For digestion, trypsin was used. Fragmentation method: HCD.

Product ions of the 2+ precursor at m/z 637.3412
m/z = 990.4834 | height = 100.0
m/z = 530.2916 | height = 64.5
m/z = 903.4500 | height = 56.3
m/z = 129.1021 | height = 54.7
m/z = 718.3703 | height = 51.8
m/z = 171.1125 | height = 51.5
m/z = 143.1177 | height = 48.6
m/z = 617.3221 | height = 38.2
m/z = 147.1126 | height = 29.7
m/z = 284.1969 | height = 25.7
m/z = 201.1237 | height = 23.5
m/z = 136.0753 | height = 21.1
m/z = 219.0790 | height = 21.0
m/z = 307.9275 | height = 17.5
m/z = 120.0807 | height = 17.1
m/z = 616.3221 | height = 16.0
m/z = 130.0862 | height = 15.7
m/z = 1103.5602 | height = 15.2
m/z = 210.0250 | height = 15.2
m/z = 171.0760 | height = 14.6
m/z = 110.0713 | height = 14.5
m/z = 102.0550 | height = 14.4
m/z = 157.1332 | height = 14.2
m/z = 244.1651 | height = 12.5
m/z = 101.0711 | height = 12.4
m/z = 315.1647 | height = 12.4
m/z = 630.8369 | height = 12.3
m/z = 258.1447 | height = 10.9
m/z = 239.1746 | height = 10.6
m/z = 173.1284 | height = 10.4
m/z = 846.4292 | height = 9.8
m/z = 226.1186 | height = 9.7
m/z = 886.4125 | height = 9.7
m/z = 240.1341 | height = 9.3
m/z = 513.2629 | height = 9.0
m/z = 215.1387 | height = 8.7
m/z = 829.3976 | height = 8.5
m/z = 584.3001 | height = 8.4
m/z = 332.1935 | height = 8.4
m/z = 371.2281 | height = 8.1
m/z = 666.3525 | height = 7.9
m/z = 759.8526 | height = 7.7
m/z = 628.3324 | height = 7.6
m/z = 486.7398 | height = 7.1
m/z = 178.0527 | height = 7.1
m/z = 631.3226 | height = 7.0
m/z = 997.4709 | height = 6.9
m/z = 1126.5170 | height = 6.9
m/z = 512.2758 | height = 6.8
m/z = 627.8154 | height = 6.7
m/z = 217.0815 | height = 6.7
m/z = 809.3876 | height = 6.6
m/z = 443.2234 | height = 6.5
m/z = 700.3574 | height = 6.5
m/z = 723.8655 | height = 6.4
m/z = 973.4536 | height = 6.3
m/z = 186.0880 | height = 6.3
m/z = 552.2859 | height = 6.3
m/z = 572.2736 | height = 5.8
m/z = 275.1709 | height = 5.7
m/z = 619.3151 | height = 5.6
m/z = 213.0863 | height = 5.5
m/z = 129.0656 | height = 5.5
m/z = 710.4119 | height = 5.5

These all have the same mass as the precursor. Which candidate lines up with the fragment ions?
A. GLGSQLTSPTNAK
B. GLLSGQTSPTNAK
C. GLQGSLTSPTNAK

Option B. How many b and y ions does each candidate match? 10 for A, 13 for B and 9 for C.

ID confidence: secure
Fragment matches: 101.0711 Q immonium, 129.1021 y1-H2O, 130.0862 y1-NH3, 143.1177 a2, 147.1126 y1, 171.1125 b2, 186.0880 int. GQ, 201.1237 y2-NH3, 240.1341 int. LSG-H2O, 258.1447 int. LSG, 284.1969 b3, 315.1647 y3-NH3, 332.1935 y3, 371.2281 b4, 443.2234 y9-H2O(2+), 486.7398 y10-H2O(2+), 512.2758 y5-H2O, 513.2629 y5-NH3, 530.2916 y5, 552.2859 y11(2+), 617.3221 y6, 628.3324 precursor-H2O(2+), 700.3574 y7-H2O, 718.3703 y7, 829.3976 y8-NH3, 846.4292 y8, 903.4500 y9, 973.4536 y10-NH3, 990.4834 y10, 1103.5602 y11